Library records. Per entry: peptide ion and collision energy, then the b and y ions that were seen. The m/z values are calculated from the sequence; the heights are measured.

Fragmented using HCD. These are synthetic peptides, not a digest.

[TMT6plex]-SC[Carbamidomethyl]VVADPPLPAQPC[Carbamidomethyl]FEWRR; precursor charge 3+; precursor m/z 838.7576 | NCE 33
175.119|4 y1
317.202|1 b1
477.233|2 b2
525.751|1 y7(2+)
576.301|4 b3
673.825|5 y10(2+)
675.370|3 b4
730.367|1 y11(2+)
746.407|2 b5
778.893|2 y12(2+)
827.420|100 y13(2+)
861.434|50 b6
1050.494|1 y7

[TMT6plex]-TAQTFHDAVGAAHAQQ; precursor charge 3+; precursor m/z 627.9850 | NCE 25
147.076|22 y1
275.135|22 y2
346.172|15 y3
458.248|46 b6(2+)
483.231|12 y4
484.233|3 y10(2+)
515.761|100 b7(2+)
530.314|5 b3
551.280|84 b8(2+)
552.763|27 y11(2+)
554.268|5 y5
600.814|46 b9(2+)
625.305|3 y6
626.297|3 y12(2+)
629.325|12 b10(2+)
631.361|11 b4
664.843|16 b11(2+)
682.327|24 y7
700.362|23 b12(2+)
768.891|19 b13(2+)
778.430|18 b5
781.395|9 y8
804.410|16 b14(2+)
852.432|9 y9
868.439|7 b15(2+)
967.459|12 y10
1104.518|3 y11

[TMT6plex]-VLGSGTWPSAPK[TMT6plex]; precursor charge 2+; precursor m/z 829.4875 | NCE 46
329.239|100 b1
376.276|33 y1
442.323|37 b2
473.328|100 y2
499.344|26 b3
544.366|12 y3
586.376|24 b4
631.398|6 y4
643.398|34 b5
728.450|20 y5
744.445|31 b6
914.530|2 y6
930.525|6 b7
1114.609|1 b9

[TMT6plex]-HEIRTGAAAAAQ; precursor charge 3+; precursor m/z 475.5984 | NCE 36
147.076|11 y1
218.114|3 y2
367.229|3 b1
383.232|1 b4(2+)
496.272|6 b2
497.785|5 b7(2+)
533.304|33 b8(2+)
568.822|95 b9(2+)
604.341|100 b10(2+)
639.859|28 b11(2+)
1136.637|2 b9
1207.674|1 b10

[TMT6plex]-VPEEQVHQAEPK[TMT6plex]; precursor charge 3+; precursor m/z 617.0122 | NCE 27
237.168|1 y2(2+)
329.239|26 b1
376.276|6 y1
401.237|5 y5(2+)
469.766|63 y6(2+)
473.328|96 y2
519.301|6 y7(2+)
524.785|66 b7(2+)
555.334|7 b3
583.330|3 y8(2+)
588.814|99 b8(2+)
602.371|33 y3
624.333|53 b9(2+)
647.851|9 y9(2+)
673.408|64 y4
684.377|8 b4
688.854|100 b10(2+)
760.899|33 y11(2+)
801.467|35 y5
812.435|21 b5
911.504|41 b6
938.526|9 y6

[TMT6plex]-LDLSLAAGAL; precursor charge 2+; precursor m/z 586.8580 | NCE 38
132.102|29 y1
203.139|19 y2
260.160|4 y3
331.198|3 y4
343.254|8 b1
458.281|22 b2
571.365|17 b3
658.397|86 b4
771.481|100 b5
842.518|63 b6
913.556|15 b7
970.577|23 b8
1041.614|3 b9

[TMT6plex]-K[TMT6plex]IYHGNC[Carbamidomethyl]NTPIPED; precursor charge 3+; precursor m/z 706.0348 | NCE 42
134.045|10 y1
263.087|18 y2
294.218|8 b1(2+)
350.760|17 b2(2+)
360.140|100 y3
432.291|37 b3(2+)
500.821|49 b4(2+)
529.332|31 b5(2+)
586.353|43 b6(2+)
587.428|36 b1
666.368|11 b7(2+)
700.512|17 b2
723.390|35 b8(2+)
773.914|3 b9(2+)
822.440|2 b10(2+)
863.576|15 b3
1000.634|6 b4
1057.656|2 b5
1171.699|3 b6

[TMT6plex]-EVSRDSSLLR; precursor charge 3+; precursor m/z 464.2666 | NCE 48
175.119|100 y1
288.203|15 y2
351.211|7 b4(2+)
359.213|77 b1
401.287|10 y3
408.724|15 b5(2+)
452.240|7 b6(2+)
458.281|32 b2
467.259|5 y8(2+)
488.319|14 y4
495.756|11 b7(2+)
516.793|4 y9(2+)
545.313|14 b3
575.351|26 y5
690.378|11 y6
903.473|1 b6
990.505|1 b7
1032.580|1 y9

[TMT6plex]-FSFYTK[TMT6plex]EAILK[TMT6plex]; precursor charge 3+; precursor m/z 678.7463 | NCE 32
376.276|51 y1
377.239|38 b1
464.271|19 b2
489.360|57 y2
580.394|13 y6(2+)
602.444|34 y3
611.339|16 b3
616.858|27 b6(2+)
630.918|27 y7(2+)
681.379|69 b7(2+)
712.450|26 y8(2+)
716.897|64 b8(2+)
773.440|58 b9(2+)
785.984|25 y9(2+)
802.524|27 y5
829.500|77 y10(2+)
829.982|100 b10(2+)
875.450|7 b5